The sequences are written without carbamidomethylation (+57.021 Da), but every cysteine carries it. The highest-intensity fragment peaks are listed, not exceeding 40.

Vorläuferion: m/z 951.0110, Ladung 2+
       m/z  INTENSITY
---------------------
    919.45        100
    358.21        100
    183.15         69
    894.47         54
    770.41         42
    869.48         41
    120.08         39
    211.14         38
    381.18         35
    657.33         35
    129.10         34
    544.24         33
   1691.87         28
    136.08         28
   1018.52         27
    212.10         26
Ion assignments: 358.21 -> y3, 919.45 -> y8, 1018.52 -> y9, 894.47 -> y16++, 211.14 -> b2, 657.33 -> b6, 770.41 -> b7, 129.10 -> y1-H2O, 183.15 -> a2, 212.10 -> int(PN), 381.18 -> int(PPGE), 544.24 -> int(PPGEY), 120.08 -> imm(F), 136.08 -> imm(Y)
Best match: LPPGEYIIVPSTFEPNK (fairly confident, 90%)
Chemical formula: C90H137N19O26 | Theoretical neutral mass: 1899.9982 Da | Precursor mass error: +4.9 ppm | Matched intensity: 90% | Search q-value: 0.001 | Species: Equus caballus

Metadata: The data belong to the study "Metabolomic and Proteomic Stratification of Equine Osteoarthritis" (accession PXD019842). Source organism: Equus caballus. Experimental condition: material: synovial fluid; extract: ProteoMiner depleted. The enzyme used for digestion was trypsin. Acquisition instrument: Q Exactive.